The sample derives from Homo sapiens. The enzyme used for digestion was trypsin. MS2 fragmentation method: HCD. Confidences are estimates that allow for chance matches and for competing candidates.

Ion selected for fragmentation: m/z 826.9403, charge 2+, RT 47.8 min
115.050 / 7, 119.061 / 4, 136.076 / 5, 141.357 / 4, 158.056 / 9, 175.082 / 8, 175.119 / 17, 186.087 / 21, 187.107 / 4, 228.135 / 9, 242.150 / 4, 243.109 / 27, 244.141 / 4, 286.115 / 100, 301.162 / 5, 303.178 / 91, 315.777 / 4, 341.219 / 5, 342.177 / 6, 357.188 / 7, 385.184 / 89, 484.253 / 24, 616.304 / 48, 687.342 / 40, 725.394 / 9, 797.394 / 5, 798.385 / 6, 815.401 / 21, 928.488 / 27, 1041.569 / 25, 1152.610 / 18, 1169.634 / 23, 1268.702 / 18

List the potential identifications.
1) [+43.0058]-GGQVVQLLQAPTDQR | 99%

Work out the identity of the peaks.
| m/z | ion |
|---|---|
| 158.056 | b2+ |
| 175.119 | y1+ |
| 186.087 | int GQ |
| 228.135 | int QV |
| 242.150 | int QL |
| 286.115 | b3+ |
| 303.178 | y2+ |
| 341.219 | int VQL |
| 357.188 | a4+ |
| 385.184 | b4+ |
| 484.253 | b5+ |
| 616.304 | y5+ |
| 687.342 | y6+ |
| 725.394 | b7+ |
| 797.394 | y7-H2O+ |
| 815.401 | y7+ |
| 928.488 | y8+ |
| 1041.569 | y9+ |
| 1152.610 | y10-NH3+ |
| 1169.634 | y10+ |
| 1268.702 | y11+ |

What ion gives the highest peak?
m/z 286.115 represents b3+, namely the first 3 residues (GGQ), charge 1+.

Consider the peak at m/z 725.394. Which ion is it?
The ion b7+ gives the peak at m/z 725.394; it corresponds to the first 7 residues (GGQVVQL), charge 1+.

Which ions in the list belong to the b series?
b2, b3, b4, b5 and b7.